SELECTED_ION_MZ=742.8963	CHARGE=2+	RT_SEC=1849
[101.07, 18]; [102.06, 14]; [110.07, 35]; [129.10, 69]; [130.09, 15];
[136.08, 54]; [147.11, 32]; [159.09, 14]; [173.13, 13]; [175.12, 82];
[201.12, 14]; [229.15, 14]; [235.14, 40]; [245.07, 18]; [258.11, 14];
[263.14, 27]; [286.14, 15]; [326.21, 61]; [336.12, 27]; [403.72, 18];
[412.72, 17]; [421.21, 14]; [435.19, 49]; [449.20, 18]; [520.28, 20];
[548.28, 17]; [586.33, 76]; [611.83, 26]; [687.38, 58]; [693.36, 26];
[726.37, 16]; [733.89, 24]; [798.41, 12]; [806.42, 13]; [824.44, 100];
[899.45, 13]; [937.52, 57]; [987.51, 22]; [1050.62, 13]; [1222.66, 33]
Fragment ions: {"y1 +R": 175.12, "y5": 586.33, "y6 +T": 687.38, "y7 +H": 824.44, "y7^2": 412.72, "y8 +I": 937.52, "y11 +GDI": 1222.66, "y11^2": 611.83, "y12^2 +Y": 693.36, "b2 +VY": 263.14, "b4 +GD": 435.19, "b7 +IIH": 798.41, "b8 +T": 899.45, "y7-H2O": 806.42, "y7-H2O^2": 403.72, "a2": 235.14, "precursor-H2O^2": 733.89, "int. GDI": 286.14, "int. YGD": 336.12, "int. YGDI": 449.20, "H immonium": 110.07, "Y immonium": 136.08}
Peptide: VYGDIIHTPAKDR
Confidence in the match: 99%
Mods: none | Elemental formula: C66H105N19O20 | Precursor mass error: -0.2 ppm | Bonds covered: 8 of 12 | Protein match: Succinate-semialdehyde dehydrogenase, mitochondrial (ALDH5A1, P51649) | Location: 174-186 | Organism: Homo sapiens | Observed mass: 1483.778 Da

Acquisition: Taxonomy: Homo sapiens. Sample conditions: material: liver tissue; method: LC-MS/MS, Q Exactive HF. Peptides were produced with trypsin as the protease. Acquired with HCD fragmentation.